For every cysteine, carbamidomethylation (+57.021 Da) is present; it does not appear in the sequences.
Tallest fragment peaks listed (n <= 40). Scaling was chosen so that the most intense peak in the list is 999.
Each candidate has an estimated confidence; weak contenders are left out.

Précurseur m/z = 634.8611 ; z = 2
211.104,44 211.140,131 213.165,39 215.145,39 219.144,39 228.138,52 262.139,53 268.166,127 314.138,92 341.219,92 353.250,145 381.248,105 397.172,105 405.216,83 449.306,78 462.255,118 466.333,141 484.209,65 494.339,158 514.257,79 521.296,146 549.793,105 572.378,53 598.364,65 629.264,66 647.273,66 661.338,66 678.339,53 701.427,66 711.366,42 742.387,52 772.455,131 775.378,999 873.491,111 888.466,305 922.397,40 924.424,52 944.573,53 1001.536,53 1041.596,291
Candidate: LGPLLPSETVDK
Confidence: 99%
Chemical formula: C57H97N13O19 | Theoretical neutral mass: 1267.7024 Da | Precursor error: +4.2 ppm | Matched intensity: 43% | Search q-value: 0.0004 | Order taken from the database: L1-P3, S7-E8, T9-V10, D11-K12
Assignments: 262.139 is y2, 268.166 is b3, 381.248 is b4, 462.255 is y4, 494.339 is b5, 678.339 is y6, 775.378 is y7, 888.466 is y8, 1001.536 is y9

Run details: Material from Oncorhynchus mykiss was analysed. The protease here was trypsin. Which instrument? TripleTOF 5600.